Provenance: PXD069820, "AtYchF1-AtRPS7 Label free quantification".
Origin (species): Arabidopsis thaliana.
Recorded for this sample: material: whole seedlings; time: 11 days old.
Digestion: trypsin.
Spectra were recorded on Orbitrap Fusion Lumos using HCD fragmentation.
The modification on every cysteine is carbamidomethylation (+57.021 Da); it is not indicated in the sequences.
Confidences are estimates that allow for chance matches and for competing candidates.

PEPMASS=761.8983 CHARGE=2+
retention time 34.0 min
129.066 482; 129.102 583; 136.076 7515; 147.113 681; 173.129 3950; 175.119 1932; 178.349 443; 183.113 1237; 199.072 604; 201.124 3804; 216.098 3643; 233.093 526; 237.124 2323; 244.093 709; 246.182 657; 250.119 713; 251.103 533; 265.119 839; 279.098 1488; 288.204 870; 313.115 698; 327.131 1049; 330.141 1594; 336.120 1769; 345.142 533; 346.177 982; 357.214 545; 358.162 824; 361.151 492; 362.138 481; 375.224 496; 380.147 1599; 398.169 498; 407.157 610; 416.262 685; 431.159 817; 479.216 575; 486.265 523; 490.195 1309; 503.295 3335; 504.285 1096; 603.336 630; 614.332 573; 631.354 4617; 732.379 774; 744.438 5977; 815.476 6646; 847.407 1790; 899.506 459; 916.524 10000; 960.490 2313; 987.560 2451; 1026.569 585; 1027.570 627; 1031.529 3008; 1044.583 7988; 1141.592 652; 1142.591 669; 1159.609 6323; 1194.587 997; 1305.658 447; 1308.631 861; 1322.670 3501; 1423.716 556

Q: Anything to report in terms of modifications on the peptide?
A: Modifications to report: none.

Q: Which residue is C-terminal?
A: The residue is arginine (R).

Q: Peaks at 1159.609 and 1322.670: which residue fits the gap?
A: The distance between the peaks is 163.061, which fits the residue mass of tyrosine (Y), 163.063.

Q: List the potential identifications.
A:
1) VTYDGATALQSQLR | 99%

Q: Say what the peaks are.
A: 129.066 (internal GA), 136.076 (immonium Y), 173.129 (a2), 175.119 (y1), 183.113 (b2-18), 201.124 (b2), 216.098 (internal QS), 237.124 (internal TY-28), 244.093 (internal DGA), 251.103 (internal YD-28), 265.119 (internal TY), 279.098 (internal YD), 288.204 (y2), 336.120 (internal YDG), 345.142 (internal DGAT), 346.177 (b3-18), 357.214 (internal ATAL), 362.138 (internal TYD-18), 380.147 (internal TYD), 407.157 (internal YDGA), 416.262 (y3), 479.216 (b4), 486.265 (y4-17), 503.295 (y4), 614.332 (y5-17), 631.354 (y5), 744.438 (y6), 815.476 (y7), 916.524 (y8), 987.560 (y9), 1026.569 (y10-18), 1027.570 (y10-18+i), 1044.583 (y10), 1141.592 (y11-18), 1142.591 (y11-17), 1159.609 (y11), 1305.658 (y12-17), 1322.670 (y12), 1423.716 (y13)